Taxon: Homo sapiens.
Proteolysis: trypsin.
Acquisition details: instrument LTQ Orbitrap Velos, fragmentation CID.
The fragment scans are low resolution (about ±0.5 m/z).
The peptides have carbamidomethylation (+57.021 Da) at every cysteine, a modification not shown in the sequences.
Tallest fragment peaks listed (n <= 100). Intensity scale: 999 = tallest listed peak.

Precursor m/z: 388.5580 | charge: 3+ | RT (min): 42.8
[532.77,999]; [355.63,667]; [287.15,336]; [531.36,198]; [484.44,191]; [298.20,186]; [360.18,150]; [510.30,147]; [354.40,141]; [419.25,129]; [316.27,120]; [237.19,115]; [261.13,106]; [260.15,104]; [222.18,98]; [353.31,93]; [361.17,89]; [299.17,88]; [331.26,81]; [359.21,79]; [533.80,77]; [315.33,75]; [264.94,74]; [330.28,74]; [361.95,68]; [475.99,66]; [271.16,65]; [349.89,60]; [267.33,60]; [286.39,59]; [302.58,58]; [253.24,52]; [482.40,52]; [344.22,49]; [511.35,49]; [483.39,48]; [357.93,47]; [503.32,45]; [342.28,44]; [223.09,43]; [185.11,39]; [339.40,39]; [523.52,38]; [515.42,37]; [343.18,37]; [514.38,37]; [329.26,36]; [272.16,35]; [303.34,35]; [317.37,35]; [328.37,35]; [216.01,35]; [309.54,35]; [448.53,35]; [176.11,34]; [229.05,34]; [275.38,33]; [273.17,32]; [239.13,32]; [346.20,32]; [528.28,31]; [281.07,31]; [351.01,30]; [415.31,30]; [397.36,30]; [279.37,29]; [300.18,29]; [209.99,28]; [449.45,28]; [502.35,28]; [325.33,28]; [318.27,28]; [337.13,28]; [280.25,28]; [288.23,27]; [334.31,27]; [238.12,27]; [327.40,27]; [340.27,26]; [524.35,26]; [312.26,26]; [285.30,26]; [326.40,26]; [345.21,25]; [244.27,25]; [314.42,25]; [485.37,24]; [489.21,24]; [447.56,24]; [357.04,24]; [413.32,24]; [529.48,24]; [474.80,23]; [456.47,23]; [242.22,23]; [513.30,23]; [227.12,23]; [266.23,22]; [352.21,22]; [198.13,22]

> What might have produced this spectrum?
- VPAHQVLFSR[+10.0083] - high

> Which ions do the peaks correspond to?
* 316.27 = y5++
* 355.63 = y9+++
* 419.25 = y3
* 484.44 = y8++
* 532.77 = y9++

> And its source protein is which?
Dysferlin (DYSF, O75923), residues 809 to 818.

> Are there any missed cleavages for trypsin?
None.

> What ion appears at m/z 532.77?
The ion y9++ accounts for m/z 532.77: the last 9 residues (PAHQVLFSR), charge 2+.